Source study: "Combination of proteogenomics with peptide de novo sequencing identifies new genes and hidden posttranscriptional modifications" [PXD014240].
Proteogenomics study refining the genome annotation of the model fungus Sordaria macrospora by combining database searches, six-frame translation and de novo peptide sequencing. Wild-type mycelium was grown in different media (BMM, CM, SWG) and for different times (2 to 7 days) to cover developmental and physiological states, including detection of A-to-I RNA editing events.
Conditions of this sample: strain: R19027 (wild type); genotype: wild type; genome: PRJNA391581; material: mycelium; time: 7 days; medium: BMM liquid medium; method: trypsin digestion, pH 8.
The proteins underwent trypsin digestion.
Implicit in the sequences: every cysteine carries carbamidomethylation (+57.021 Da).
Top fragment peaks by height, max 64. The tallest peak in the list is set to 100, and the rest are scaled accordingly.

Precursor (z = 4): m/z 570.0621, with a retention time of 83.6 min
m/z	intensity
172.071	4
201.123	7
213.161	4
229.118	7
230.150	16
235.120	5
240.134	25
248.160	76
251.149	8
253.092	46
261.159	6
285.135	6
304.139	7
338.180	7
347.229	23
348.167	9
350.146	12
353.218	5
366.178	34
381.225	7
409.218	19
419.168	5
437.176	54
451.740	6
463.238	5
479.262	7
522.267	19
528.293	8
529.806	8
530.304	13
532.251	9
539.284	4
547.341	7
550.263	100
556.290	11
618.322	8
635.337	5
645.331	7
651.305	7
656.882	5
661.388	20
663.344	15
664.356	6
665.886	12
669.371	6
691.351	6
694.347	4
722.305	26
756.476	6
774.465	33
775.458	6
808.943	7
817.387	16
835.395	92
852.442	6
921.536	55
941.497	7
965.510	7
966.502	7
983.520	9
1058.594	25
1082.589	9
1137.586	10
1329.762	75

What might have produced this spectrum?
SPHDIIDGIGTLHFLNSLVTK, 99%

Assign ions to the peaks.
248.160  y2 +TK
347.229  y3 +V
547.341  y5 +SL
661.388  y6 +N
774.465  y7 +L
921.536  y8 +F
1058.594  y9 +H
529.806  y9²⁺
1329.762  y12 +GTL
437.176  b4
550.263  b5 +I
663.344  b6 +I
835.395  b8 +DG
230.150  y2-H2O
756.476  y7-H2O
304.139  b3-H2O
419.168  b4-H2O
532.251  b5-H2O
645.331  b6-H2O
817.387  b8-H2O
522.267  a5
201.123  internal SL
213.161  internal LV
229.118  internal DI
235.120  internal PH
251.149  internal LH
253.092  internal HD
261.159  internal FL
285.135  internal HF
350.146  internal PHD
366.178  internal HDI
409.218  internal GTLH
479.262  internal HDII

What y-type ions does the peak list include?
y2, y3, y5, y6, y7, y8, y9 and y12.

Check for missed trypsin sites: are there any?
Zero.